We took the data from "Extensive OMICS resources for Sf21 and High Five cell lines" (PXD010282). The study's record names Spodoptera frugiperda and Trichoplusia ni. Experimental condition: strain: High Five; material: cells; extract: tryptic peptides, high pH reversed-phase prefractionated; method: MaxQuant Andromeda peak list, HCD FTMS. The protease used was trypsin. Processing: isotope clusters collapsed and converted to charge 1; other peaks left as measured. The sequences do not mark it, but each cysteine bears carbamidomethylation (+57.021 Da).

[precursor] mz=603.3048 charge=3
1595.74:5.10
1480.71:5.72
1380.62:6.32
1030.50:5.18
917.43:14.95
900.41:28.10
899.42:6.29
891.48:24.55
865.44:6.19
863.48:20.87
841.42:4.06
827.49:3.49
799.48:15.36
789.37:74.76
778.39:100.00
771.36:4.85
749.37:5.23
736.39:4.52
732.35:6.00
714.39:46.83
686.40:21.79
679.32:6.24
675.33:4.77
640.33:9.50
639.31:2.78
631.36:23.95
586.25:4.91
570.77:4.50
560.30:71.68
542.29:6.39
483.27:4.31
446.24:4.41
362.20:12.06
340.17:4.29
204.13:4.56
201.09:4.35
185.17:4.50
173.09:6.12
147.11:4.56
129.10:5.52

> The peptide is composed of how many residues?
Number of residues: 17.

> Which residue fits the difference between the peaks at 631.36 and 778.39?
For a gap of 147.03, the match is methionine (M) with oxidation, with residue mass 147.04.

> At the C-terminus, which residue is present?
Lysine (K).

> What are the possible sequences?
- VIRDFM(ox)IQGGDPTGTGK, probability 99%

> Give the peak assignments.
y1-18 = 129.10, y1 = 147.11, y4-17^2 = 173.09, a2 = 185.17, y2 = 204.13, y4 = 362.20, b7^2 = 446.24, y6-18 = 542.29, y6 = 560.30, b5 = 631.36, y7 = 675.33, b6-64 = 714.39, y8 = 732.35, y9-18 = 771.36, b6 = 778.39, y9 = 789.37, a7 = 863.48, b7 = 891.48, y10-18 = 899.42, y10-17 = 900.41, y10 = 917.43, y15 = 1595.74

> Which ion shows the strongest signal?
That peak, m/z 778.39, is b6: the first 6 residues (VIRDFM), charge 1+.

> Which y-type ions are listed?
y1, y2, y4, y6, y7, y8, y9, y10 and y15.